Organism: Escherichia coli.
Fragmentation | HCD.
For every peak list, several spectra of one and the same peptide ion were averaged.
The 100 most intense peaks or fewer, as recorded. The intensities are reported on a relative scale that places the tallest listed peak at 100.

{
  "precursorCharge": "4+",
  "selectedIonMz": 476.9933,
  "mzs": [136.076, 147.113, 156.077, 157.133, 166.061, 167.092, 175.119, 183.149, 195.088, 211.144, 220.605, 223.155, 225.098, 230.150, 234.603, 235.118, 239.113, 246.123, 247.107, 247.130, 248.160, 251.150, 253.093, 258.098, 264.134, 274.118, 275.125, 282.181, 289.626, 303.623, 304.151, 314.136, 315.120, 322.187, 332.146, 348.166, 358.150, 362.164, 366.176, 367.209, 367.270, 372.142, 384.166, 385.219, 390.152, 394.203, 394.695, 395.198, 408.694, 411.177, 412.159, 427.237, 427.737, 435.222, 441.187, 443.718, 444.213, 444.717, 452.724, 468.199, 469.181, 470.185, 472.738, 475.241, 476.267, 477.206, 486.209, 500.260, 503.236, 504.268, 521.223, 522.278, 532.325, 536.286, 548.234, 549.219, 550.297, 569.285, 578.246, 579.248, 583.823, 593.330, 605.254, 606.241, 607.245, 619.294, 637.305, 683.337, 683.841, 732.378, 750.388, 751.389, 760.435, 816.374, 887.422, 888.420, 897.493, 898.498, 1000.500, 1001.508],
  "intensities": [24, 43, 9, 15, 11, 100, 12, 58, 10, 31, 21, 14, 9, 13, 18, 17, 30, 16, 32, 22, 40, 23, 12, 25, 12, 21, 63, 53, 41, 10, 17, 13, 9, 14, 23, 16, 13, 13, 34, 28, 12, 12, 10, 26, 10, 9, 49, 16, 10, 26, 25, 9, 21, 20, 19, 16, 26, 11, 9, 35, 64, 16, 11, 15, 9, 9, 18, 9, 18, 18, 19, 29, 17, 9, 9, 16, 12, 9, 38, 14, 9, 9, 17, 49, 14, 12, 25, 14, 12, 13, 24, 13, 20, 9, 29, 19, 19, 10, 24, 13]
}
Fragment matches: 136.076 is imm(Y), 147.113 is y1, 230.150 is y2-H2O, 248.160 is y2, 282.181 is internal-PLA, 303.623 is b4-H2O^2, 322.187 is internal-AIH, 366.176 is internal-HLD, 367.209 is y3-H2O, 385.219 is y3, 390.152 is internal-DHH, 408.694 is b6-H2O^2, 435.222 is y7-H2O^2, 469.181 is b3-H2O, 470.185 is b3-H2O 13C, 472.738 is parent-NH3^4, 503.236 is internal-HLDH, 504.268 is y4-H2O, 522.278 is y4, 532.325 is internal-PLAIH, 536.286 is y9^2, 569.285 is b9-H2O^2, 583.823 is y10-H2O^2, 606.241 is b4-H2O, 607.245 is b4-H2O 13C, 619.294 is y5-H2O, 637.305 is y5, 683.337 is b11-H2O^2, 683.841 is b11-H2O^2 13C, 732.378 is y6-H2O, 750.388 is y6, 751.389 is y6 13C, 816.374 is b6-H2O
Likeliest peptide: (+58.01)-QYHHPLAIHLDHHTK
Estimated probability: 99%
Not ruled out: n/a
PTMs: carboxymethylation on the N-terminus | Matched intensity: 34% | Bonds covered: 7 of 14 | Protein match: D-tagatose-1,6-bisphosphate aldolase subunit GatY (gatY, P0C8J6) | Residues the ladder does not order: Q1-L6, A7-H9